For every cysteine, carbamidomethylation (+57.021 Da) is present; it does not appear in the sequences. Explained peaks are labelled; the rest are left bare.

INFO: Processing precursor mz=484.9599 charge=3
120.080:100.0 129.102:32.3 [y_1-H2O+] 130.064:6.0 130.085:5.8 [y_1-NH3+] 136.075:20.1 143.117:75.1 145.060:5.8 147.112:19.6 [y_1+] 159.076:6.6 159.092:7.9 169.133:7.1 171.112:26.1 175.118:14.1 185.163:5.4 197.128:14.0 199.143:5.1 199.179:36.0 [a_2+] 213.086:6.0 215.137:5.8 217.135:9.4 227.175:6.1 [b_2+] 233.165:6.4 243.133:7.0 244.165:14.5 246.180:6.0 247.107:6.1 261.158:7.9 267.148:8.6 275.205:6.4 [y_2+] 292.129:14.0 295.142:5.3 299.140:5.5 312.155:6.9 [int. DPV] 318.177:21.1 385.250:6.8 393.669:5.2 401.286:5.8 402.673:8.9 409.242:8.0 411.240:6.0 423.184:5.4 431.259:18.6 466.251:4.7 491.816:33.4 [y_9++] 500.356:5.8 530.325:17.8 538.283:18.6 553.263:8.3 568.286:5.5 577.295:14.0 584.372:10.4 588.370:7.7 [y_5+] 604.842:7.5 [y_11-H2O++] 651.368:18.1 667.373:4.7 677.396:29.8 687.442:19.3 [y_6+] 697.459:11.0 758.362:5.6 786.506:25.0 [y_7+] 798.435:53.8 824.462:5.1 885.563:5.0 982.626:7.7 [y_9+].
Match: LIEDPVVVELAKK
ID confidence: very strong, 99%
Modified residues: none; Chemical formula: C67H117N15O20; Error: -1.4 ppm; Share of listed intensity explained: 23%; Bond coverage: 7 of 12; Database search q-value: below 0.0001; Protein's organism: Caenorhabditis elegans; Precursor neutral mass: 1451.858 Da; Order not fixed by the main ion series: E3-D4, P5-V6, E9-A11

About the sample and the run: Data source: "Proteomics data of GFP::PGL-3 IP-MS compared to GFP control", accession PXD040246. The sample is from Caenorhabditis elegans. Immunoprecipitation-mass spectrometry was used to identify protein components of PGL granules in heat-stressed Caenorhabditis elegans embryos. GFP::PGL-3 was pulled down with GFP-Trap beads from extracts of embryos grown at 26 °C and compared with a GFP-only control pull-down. Recorded for this sample: material: embryos; treatment: heat stress (26 °C); extract: GFP-Trap immunoprecipitation. Proteins were subjected to digestion with trypsin. Note that the data were acquired on Orbitrap Exploris 480 with HCD fragmentation.